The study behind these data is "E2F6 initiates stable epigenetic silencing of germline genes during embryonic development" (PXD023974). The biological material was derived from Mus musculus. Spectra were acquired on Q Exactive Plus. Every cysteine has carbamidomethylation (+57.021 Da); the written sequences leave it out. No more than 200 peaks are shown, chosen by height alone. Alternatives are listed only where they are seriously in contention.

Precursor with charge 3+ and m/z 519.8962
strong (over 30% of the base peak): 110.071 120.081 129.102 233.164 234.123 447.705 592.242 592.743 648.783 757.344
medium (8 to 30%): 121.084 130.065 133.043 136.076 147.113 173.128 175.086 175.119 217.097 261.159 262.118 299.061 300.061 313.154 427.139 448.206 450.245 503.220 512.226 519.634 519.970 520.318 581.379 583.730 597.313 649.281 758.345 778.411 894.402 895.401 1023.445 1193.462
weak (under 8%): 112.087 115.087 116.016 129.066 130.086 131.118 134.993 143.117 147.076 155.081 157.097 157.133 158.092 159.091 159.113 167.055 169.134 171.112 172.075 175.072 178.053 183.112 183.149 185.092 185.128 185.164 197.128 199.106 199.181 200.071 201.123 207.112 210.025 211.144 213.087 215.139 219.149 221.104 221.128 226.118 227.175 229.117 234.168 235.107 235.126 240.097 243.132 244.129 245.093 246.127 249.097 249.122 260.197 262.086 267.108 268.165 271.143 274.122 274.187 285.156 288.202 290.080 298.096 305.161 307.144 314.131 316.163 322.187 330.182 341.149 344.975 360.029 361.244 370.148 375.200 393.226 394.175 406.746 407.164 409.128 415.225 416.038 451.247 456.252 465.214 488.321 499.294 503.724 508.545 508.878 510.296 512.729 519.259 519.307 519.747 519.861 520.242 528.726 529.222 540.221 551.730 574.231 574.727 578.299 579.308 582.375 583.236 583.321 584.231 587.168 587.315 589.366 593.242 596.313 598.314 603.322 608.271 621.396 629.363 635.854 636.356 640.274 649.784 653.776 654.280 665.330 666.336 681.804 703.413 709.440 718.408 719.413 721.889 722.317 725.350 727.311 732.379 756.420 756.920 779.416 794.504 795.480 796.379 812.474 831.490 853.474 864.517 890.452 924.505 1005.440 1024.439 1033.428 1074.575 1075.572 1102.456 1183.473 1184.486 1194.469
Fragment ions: 175.119 [y1] | 322.187 [y2] | 393.226 [y3] | 450.245 [y4] | 597.313 [y5] | 757.344 [y6] | 894.402 [y7] | 447.705 [y7²⁺] | 1023.445 [y8] | 512.226 [y8²⁺] | 1183.473 [y9] | 592.242 [y9²⁺] | 648.783 [y10²⁺] | 722.317 [y11²⁺] | 262.118 [b2] | 375.200 [b3] | 583.236 [b9²⁺] | 158.092 [y1-NH3] | 305.161 [y2-NH3] | 1005.440 [y8-H2O] | 503.220 [y8-H2O²⁺] | 583.730 [y9-NH3²⁺] | 640.274 [y10-NH3²⁺] | 245.093 [b2-NH3] | 574.231 [b9-H2O²⁺] | 234.123 [a2] | 129.066 [internal GA] | 233.164 [internal FI-CO] | 246.127 [internal IC-CO] | 249.097 [internal EH-H2O] | 261.159 [internal FI] | 262.086 [internal CE-CO] | 267.108 [internal EH] | 274.122 [internal IC] | 290.080 [internal CE] | 298.096 [internal HC] | 409.128 [internal CEH-H2O] | 427.139 [internal CEH] | 540.221 [internal ICEH] | 587.168 [internal CEHC] | 110.071 [immonium H] | 112.087 [immonium R-NH3] | 120.081 [immonium F] | 133.043 [immonium C(cam)] | 121.084 [immonium F 13C] | 234.168 [internal FI-CO 13C] | 235.126 [a2 13C] | 448.206 [y7²⁺ 13C] | 451.247 [y4 13C] | 503.724 [y8-H2O²⁺ 13C] | 512.729 [y8²⁺ 13C] | 584.231 [y9-NH3²⁺ 13C] | 592.743 [y9²⁺ 13C] | 593.242 [y9²⁺ 13C2] | 598.314 [y5 13C] | 649.281 [y10²⁺ 13C] | 649.784 [y10²⁺ 13C2] | 758.345 [y6 13C] | 895.401 [y7 13C] | 1024.439 [y8 13C] | 1184.486 [y9 13C]
Candidates:
1. NFICEHCFGAFR, firm
Modified residues: only the fixed ones | Molecular formula: C69H96N20O18S2 | Mass error: +1.0 ppm | Intensity explained: 56% | Taxon: Mus musculus | Order not shown by the fragments: none